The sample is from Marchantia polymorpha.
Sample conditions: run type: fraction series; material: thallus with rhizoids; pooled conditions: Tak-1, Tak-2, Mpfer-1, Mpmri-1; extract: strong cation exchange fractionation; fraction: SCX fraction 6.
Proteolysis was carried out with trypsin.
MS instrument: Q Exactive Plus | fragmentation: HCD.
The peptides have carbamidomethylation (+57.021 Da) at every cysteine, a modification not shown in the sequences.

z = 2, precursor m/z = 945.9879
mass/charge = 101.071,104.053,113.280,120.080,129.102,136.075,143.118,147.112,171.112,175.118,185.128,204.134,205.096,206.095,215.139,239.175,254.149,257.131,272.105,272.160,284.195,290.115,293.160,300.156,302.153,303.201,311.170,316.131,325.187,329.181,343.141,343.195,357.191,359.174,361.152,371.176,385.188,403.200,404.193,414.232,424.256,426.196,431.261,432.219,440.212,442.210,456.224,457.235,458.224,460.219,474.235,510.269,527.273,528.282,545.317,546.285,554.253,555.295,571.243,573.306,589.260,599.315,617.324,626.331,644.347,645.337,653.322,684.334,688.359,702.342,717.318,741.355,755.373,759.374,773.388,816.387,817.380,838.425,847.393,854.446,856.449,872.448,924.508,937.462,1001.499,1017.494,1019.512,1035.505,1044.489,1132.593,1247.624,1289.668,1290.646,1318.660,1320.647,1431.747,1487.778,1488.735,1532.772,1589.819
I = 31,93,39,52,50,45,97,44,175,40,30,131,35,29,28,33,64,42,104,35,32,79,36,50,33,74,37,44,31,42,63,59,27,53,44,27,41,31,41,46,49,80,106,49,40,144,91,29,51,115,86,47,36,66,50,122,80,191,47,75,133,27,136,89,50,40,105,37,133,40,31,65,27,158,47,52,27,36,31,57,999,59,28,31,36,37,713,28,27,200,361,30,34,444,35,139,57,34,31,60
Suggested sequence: AVMGTLADIYPAAADQVGK (high, 99%)
Monoisotopic mass: 1889.9557 Da; Error: +2.9 ppm; Residues the ladder does not order: A1-V2, P11-A12
Peak identities:
147.11	y1+ +K
204.13	y2+ +G
303.20	y3+ +V
431.26	y4+ +Q
546.29	y5+ +D
617.32	y6+ +A
688.36	y7+ +A
856.45	y9+ +PA
1019.51	y10+ +Y
1247.62	y12+ +DI
1318.66	y13+ +A
1431.75	y14+ +L
1532.77	y15+ +T
1589.82	y16+ +G
171.11	b2+ +AV
302.15	b3+ +M
359.17	b4+ +G
460.22	b5+ +T
573.31	b6+ +L
644.35	b7+ +A
759.37	b8+ +D
872.45	b9+ +I
1035.51	b10+ +Y
129.10	y1-H2O+
414.23	y4-NH3+
528.28	y5-H2O+
599.32	y6-H2O+
1001.50	y10-H2O+
442.21	b5-H2O+
555.30	b6-H2O+
626.33	b7-H2O+
741.36	b8-H2O+
854.45	b9-H2O+
1017.49	b10-H2O+
143.12	a2+
937.46	precursor-NH3++
185.13	internal LA
215.14	internal TL
254.15	internal GTL-H2O
272.11	internal MGT-H2O
272.16	internal GTL
290.12	internal MGT
300.16	internal LAD
311.17	internal PAAA
343.20	internal GTLA
403.20	internal MGTL
426.20	internal PAAAD
554.25	internal PAAADQ
101.07	imm Q
104.05	imm M
136.08	imm Y